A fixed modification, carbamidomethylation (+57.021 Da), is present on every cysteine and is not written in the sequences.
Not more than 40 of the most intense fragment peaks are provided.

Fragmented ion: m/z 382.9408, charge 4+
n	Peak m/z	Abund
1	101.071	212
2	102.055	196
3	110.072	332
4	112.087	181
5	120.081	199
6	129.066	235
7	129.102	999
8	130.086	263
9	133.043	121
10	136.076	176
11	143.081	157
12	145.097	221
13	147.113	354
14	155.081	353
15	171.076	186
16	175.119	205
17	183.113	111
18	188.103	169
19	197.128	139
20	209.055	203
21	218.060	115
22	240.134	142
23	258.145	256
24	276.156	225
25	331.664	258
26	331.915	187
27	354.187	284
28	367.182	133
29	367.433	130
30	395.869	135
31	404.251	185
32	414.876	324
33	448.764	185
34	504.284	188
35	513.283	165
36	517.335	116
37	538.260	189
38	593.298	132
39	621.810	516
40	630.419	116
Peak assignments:
147.113,y1 +K
276.156,y2 +E
404.251,y3 +K
517.335,y4 +L
630.419,y5 +L
448.764,y7^2 +HE
513.283,y8^2 +E
593.298,y9^2 +C
395.869,y9^3
621.810,y10^2 +G
414.876,y10^3
129.102,y1-H2O
130.086,y1-NH3
258.145,y2-H2O
504.284,y8-H2O^2
188.103,a2
101.071,AG-CO internal
129.066,AG internal
218.060,GC internal
102.055,E immonium
110.072,H immonium
133.043,C(cam) immonium
Best hit: NTAGCEHELLKEK
Probability: 99%
PTMs: only the fixed ones; Calculated monoisotopic mass: 1527.7351 Da; Explained intensity: 62%; Source protein: Cysteine-rich secretory protein 2 (CRISP2, P16562); Species: Homo sapiens

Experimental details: The sample is from Homo sapiens. Experimental condition: material: ejaculated spermatozoa. The proteins had been digested by trypsin. For these spectra the fragmentation method was HCD.